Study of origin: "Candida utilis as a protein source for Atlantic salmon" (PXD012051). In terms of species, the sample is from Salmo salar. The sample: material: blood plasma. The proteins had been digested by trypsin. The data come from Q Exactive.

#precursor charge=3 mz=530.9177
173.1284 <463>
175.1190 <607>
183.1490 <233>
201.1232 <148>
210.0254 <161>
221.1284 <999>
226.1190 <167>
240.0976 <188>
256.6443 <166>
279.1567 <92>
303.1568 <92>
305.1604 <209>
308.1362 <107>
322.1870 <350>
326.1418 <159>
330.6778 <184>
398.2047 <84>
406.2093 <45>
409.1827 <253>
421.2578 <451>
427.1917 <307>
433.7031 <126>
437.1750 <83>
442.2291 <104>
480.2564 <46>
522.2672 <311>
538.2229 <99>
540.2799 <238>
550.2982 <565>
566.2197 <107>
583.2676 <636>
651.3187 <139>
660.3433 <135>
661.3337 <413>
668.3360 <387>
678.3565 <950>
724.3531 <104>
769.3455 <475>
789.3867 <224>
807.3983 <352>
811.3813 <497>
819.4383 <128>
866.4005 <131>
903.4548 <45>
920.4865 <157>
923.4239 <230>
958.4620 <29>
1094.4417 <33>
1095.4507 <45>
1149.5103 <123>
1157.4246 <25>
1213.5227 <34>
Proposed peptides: {"PDKTPEGPWC[Carbamidomethyl]FTR": "98%"}
Modified residues: carbamidomethylation on C10 | Chemical formula: C71H103N19O21S | Calculated mass: 1589.7297 Da | Error: +1.0 ppm | Share of listed intensity explained: 20% | Backbone bonds with an ion: 6 of 12 | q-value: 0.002 | Neutral mass: 1589.731 Da | Termini: one end was not made by the enzyme | Order not shown by the fragments: P1-T4, P5-E6, C10-T12
Interpreted peaks: 175.12 y1; 583.27 y4; 769.35 y5; 866.40 y6; 433.70 y6++; 923.42 y7; 1149.51 y9; 442.23 b4; 406.21 y3-NH3